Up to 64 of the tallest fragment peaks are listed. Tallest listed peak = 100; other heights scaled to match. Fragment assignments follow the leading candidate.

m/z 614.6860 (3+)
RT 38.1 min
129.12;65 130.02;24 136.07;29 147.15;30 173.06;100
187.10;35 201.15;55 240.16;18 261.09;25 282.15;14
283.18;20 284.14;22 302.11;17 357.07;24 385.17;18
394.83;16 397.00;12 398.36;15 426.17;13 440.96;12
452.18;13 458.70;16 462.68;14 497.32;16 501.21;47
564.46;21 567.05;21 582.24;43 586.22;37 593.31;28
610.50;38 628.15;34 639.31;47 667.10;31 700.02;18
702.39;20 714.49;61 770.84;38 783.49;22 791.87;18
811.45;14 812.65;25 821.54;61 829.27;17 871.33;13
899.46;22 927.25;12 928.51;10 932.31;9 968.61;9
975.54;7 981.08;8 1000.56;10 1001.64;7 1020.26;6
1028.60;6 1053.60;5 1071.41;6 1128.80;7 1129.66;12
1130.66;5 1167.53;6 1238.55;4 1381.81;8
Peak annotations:
| m/z | ion |
|---|---|
| 147.15 | y1+ |
| 261.09 | y2+ |
| 871.33 | y7+ |
| 1128.80 | y9+ |
| 770.84 | y13++ |
| 821.54 | y14++ |
| 201.15 | b2+ |
| 302.11 | b3+ |
| 586.22 | b6+ |
| 452.18 | b12+++ |
| 791.87 | b14++ |
| 129.12 | y1-H2O+ |
| 812.65 | y14-H2O++ |
| 284.14 | b3-H2O+ |
| 173.06 | a2+ |
| 714.49 | b7+ or y12++ |
ID: SLTINGKEQLLRLDNK
Confidence: 90%
PTMs: none | Molecular formula: C79H140N24O26 | Share of listed intensity explained: 41% | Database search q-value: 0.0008 | From protein: DnaJ homolog subfamily B member 6-B (dnajb6-b, Q5XGU5) | Protein positions: 230-245 | Protein's organism: Xenopus laevis | Measured neutral mass: 1841.036 Da | Order not shown by the fragments: S1-L2, I4-G6, E8-Q9, L10-R12, L13-D14

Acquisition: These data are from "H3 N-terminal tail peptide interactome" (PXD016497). Derived from Xenopus laevis. Experimental condition: material: egg extract; extract: biotinylated H3.3 N-terminal tail peptide pull-down, streptavidin beads. The proteins had been digested by trypsin. Recorded with HCD fragmentation (instrument: Orbitrap Fusion). Fragment masses are of low resolution, good to about 0.5 m/z.